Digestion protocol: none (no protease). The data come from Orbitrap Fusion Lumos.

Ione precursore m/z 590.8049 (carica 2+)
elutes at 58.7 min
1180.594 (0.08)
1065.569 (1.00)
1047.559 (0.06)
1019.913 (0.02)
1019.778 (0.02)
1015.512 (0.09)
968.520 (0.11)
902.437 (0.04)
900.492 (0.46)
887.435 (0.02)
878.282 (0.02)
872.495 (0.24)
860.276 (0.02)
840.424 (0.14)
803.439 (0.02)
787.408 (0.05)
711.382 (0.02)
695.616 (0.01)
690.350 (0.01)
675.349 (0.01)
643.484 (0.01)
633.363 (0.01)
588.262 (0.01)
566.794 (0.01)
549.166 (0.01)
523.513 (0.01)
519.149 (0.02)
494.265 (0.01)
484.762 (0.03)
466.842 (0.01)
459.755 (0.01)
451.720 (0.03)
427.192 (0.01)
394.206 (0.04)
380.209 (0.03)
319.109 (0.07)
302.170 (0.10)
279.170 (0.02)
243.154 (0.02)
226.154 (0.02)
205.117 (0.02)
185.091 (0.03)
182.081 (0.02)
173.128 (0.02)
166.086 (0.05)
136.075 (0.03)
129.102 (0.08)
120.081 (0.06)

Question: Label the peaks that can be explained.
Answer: 120.08 is imm F, 166.09 is y1, 185.09 is a2, 226.15 is internal PK, 279.17 is y2, 451.72 is b7 2+, 484.76 is y7 2+, 711.38 is y5, 787.41 is internal PKEREF, 840.42 is y6, 902.44 is b7, 968.52 is y7, 1015.51 is b8, 1047.56 is y8-H2O, 1065.57 is y8, 1180.59 is p

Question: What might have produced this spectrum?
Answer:
1. DPKEREFLF: very high

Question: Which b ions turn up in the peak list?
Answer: b7 and b8.